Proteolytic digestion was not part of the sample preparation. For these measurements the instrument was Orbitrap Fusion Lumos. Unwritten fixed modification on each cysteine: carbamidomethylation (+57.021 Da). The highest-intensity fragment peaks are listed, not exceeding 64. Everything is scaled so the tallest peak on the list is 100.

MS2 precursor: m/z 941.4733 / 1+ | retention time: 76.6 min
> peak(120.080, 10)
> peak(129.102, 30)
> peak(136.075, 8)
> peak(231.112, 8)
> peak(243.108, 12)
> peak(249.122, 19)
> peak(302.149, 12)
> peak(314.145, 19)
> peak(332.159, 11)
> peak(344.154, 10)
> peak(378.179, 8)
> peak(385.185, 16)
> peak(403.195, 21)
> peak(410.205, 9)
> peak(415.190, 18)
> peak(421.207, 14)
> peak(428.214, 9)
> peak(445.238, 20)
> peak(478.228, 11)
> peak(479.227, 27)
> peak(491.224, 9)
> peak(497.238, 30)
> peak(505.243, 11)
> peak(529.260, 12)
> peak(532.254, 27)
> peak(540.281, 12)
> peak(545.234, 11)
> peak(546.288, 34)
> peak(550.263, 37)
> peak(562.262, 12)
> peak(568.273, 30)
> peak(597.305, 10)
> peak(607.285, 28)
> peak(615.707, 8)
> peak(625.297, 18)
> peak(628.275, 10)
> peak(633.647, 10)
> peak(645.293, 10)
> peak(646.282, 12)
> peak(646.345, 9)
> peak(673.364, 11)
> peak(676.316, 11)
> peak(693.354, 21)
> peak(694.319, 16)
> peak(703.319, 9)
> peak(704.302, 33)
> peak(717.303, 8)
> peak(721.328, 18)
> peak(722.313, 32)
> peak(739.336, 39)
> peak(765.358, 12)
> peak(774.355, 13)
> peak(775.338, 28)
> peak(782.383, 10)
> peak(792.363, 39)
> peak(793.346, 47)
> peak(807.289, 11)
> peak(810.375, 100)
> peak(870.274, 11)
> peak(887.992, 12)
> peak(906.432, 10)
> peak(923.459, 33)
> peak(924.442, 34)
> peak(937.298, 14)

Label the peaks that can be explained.
445.238 y5+; 546.288 y6+; 693.354 y7+; 249.122 b2+; 497.238 b4+; 568.273 b5+; 625.297 b6+; 739.336 b7+; 810.375 b8+; 428.214 y5-NH3+; 529.260 y6-NH3+; 479.227 b4-H2O+; 550.263 b5-H2O+; 607.285 b6-H2O+; 721.328 b7-H2O+; 722.313 b7-NH3+; 792.363 b8-H2O+; 793.346 b8-NH3+; 540.281 a5+; 597.305 a6+; 782.383 a8+; 923.459 parent-H2O+; 924.442 parent-NH3+; 243.108 internal-AGN; 314.145 internal-AGNA; 344.154 internal-TAGN; 421.207 internal-TFTA; 120.080 Imm-F

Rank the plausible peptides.
FTFTAGNAL
Certainty: confident, 99%

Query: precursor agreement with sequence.
By calculation the m/z is 941.4727, which means an error of +0.6 ppm.

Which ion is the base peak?
m/z 810.375 is b8+: the first 8 residues (FTFTAGNA), charge 1+.

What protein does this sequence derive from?
Presenilin-associated rhomboid-like protein, mitochondrial (PARL, Q9H300, Homo sapiens), residues 304 to 312.